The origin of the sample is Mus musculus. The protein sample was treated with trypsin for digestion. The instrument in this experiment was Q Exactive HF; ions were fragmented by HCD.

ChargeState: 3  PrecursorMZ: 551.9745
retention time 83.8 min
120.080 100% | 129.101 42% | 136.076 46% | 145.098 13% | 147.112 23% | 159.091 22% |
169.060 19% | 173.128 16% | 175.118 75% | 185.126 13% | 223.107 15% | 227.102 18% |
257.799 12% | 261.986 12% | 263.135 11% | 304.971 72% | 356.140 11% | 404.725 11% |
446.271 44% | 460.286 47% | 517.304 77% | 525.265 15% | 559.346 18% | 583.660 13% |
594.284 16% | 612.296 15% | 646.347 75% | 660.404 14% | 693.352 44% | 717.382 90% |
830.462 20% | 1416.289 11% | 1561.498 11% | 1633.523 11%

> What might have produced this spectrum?
NPIEASVLLAEASLAR, 99%

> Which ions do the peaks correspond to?
| m/z | ion |
|---|---|
| 175.118 | y1+ |
| 446.271 | y4+ |
| 517.304 | y5+ |
| 646.347 | y6+ |
| 717.382 | y7+ |
| 830.462 | y8+ |
| 525.265 | b5+ |
| 612.296 | b6+ |
| 594.284 | b6-H2O+ |
| 693.352 | b7-H2O+ |
| 185.126 | int. LA |

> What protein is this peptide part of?
PAN2-PAN3 deadenylation complex catalytic subunit Pan2 (Pan2, Q8BGF7), residues 935 to 950.